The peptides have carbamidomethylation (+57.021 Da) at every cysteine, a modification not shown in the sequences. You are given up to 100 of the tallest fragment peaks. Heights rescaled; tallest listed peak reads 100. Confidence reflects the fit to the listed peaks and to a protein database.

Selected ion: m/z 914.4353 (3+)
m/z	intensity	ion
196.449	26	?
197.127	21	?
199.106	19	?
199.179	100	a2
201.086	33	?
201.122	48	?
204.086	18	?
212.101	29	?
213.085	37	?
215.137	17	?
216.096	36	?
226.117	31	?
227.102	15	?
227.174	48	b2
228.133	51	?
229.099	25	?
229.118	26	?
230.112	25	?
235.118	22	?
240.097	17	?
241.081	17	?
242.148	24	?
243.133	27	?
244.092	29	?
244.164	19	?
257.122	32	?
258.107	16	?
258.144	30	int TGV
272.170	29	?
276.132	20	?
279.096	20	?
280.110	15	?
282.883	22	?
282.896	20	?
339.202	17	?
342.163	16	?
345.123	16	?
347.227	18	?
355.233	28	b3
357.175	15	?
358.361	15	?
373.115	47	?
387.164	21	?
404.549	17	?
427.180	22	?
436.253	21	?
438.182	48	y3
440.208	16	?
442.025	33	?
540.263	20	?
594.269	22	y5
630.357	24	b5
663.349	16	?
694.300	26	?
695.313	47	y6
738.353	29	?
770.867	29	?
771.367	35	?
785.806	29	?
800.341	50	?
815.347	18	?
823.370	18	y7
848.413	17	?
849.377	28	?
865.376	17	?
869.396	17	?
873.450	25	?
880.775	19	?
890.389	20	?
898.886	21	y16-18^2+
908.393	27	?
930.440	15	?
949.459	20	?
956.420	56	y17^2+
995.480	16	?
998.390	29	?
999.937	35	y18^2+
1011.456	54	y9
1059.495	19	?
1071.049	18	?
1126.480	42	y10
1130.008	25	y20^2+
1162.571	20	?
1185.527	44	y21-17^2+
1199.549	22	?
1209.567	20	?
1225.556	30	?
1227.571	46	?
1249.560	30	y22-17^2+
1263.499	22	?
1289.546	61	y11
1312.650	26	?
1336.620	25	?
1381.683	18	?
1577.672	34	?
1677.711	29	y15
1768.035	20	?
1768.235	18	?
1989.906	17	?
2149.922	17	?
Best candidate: LLQQFISPHTGMVYDSTQTGVCMK, probability 0.90
Chemical formula: C119H189N31O37S3 | Theoretical neutral mass: 2740.3023 Da | Explained intensity: 28% | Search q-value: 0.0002 | Protein: Small ribosomal subunit protein mS40 (MRPS18B, A0A671U465) | Measured neutral mass: 2740.284 Da

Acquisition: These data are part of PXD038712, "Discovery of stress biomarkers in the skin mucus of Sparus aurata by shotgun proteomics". Species sampled: Sparus aurata. The sample: material: skin mucus; treatment: hypoxia. Digested with trypsin. The measurements were made on Q Exactive.